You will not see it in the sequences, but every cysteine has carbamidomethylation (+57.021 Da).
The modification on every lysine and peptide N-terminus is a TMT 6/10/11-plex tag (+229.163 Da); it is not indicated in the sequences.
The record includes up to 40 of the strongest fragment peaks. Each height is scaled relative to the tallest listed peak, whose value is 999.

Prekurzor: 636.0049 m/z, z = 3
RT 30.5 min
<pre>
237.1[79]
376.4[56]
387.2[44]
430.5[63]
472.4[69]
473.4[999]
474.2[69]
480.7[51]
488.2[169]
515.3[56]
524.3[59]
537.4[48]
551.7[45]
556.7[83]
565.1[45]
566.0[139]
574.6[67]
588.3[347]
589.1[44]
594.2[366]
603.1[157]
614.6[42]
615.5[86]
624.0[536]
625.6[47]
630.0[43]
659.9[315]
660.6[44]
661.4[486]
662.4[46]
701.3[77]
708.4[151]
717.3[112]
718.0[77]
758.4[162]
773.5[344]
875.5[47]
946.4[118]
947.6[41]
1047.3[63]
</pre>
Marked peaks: 237.1 y2++ | 473.4 y2+ | 474.2 y2+ 13C | 480.7 y7++ | 524.3 b8++ | 537.4 y8-H2O++ | 566.0 b9-H2O++ or y9-H2O++ | 588.3 y3+ | 589.1 y3+ 13C | 594.2 b10-H2O++ | 603.1 b10++ | 659.9 b11++ | 661.4 b4+ | 662.4 b4+ 13C | 701.3 y4+ | 708.4 b12-H2O++ | 717.3 b12++ | 758.4 y5+ or b5+ | 946.4 b7+ | 947.6 b7+ 13C | 1047.3 b8+
Rank 1: DSTQPGMTTGLDPK
Conf.: 99%
Lower-ranked matches: none in contention
Mods: only the fixed ones
Molecular formula: C75[13C]8H138N18[15N]2O28S
Calculated mass: 1904.9919 Da
Precursor mass error: +0.5 ppm
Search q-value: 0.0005
Source protein: LIM domain-containing protein 1 (Limd1, Q9QXD8)
Measured neutral mass: 1904.993 Da
Order taken from the database: D1-Q4, P5-M7, T9-G10, P13-K14

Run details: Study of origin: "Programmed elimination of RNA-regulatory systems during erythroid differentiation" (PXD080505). Species listed for the study: Homo sapiens and Mus musculus. Recorded for this sample: material: sorted blood reticulocytes; method: TMT multiplexed, SPS-MS3 with FAIMS; fraction: BPRP fraction 11. Enzyme used for proteolysis: trypsin. The peptide ions were fragmented by CID. MS2 resolution: low (0.5 m/z tolerance).